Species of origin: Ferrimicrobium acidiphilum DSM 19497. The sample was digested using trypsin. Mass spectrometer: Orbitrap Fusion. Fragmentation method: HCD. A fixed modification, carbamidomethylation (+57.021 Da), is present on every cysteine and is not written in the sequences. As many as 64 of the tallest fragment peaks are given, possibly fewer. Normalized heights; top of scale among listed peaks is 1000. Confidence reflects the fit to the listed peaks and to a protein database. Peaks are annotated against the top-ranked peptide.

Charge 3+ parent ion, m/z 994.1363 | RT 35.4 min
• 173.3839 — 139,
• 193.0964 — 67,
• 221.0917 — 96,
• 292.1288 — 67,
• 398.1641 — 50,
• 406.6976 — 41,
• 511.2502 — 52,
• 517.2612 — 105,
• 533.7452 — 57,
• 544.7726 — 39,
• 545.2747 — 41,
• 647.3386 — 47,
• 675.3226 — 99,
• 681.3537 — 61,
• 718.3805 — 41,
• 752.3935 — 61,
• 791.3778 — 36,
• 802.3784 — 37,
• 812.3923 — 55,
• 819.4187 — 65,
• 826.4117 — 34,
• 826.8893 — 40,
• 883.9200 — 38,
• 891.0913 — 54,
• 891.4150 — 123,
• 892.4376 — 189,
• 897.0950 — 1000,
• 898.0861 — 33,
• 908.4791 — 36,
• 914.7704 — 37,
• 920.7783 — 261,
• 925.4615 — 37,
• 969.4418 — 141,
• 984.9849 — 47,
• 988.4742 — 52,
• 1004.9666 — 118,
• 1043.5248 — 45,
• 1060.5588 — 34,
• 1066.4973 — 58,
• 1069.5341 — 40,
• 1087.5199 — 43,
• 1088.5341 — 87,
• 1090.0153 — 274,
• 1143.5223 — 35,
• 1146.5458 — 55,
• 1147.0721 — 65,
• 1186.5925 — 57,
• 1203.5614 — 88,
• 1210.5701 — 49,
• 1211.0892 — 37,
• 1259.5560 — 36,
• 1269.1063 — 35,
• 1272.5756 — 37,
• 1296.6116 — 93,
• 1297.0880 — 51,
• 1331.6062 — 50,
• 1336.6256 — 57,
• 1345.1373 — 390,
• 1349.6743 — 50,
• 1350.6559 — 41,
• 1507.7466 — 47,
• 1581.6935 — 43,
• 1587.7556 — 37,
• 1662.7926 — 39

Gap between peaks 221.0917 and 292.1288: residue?
Delta = 71.0371; match: alanine (A) (residue mass 71.0371).

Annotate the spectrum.
517.2612 = y5, 675.3226 = y7, 812.3923 = y8, 406.6976 = y8^2, 925.4615 = y9, 1088.5341 = y10, 544.7726 = y10^2, 1203.5614 = y11, 1331.6062 = y12, 1581.6935 = y14, 791.3778 = y14^2, 826.8893 = y15^2, 891.4150 = y16^2, 969.4418 = y18^2, 1004.9666 = y19^2, 1090.0153 = y21^2, 1146.5458 = y22^2, 1210.5701 = y23^2, 1296.6116 = y25^2, 1345.1373 = y26^2, 897.0950 = y26^3, 920.7783 = y27^3, 221.0917 = b2, 292.1288 = b3, 802.3784 = b8, 1043.5248 = b11, 1336.6256 = y26-NH3^2, 1272.5756 = b25-NH3^2, 193.0964 = a2, 988.4742 = parent-NH3^3, 398.1641 = internal-PGDQ, 511.2502 = internal-PGDQI, 545.2747 = y10^2 13C

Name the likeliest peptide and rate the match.
  GYAPGDQIGLAGVEASYQN[Deamidated]YLHGTPGSEK [highly likely, 95%]